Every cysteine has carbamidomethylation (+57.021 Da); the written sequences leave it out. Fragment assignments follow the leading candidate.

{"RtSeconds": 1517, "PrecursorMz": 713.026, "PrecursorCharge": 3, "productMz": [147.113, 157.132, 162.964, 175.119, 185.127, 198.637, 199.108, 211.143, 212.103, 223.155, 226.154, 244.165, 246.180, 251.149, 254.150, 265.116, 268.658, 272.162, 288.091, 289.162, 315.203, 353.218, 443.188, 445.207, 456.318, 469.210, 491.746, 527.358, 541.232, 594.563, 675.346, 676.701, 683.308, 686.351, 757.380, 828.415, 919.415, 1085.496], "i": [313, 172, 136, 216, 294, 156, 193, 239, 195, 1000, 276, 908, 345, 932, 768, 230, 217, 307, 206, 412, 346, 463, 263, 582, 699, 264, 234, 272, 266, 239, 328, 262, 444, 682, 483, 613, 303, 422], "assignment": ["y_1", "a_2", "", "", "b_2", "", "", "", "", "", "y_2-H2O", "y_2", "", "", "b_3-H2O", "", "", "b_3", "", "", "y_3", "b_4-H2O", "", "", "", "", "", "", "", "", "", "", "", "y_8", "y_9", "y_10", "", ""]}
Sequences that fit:
1. LASVPSGGGGGAAAAGGAAAGGGAEAPK: 0.90
Calculated mass: 2136.0560 Da; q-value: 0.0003; Protein: 60S acidic ribosomal protein P2 (MMYC01_206726, A0A175W089); Location: 62-89; Species: Madurella mycetomatis; Measured neutral mass: 2136.056 Da; Residues whose order the peaks leave open: L1-A2, V4-A18, G21-E25

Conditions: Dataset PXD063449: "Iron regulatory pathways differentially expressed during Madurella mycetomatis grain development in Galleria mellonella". The sample was obtained from Madurella mycetomatis. Sample details: strain: MM55; material: mycelia; treatment: iron limitation; time: 7 days; medium: iron-deplete yeast nitrogen base with glucose and glutamine, pH 6.5; extract: SDS lysate, FASP tryptic digest. The proteins underwent trypsin digestion. Instrument and fragmentation method: Q Exactive, HCD.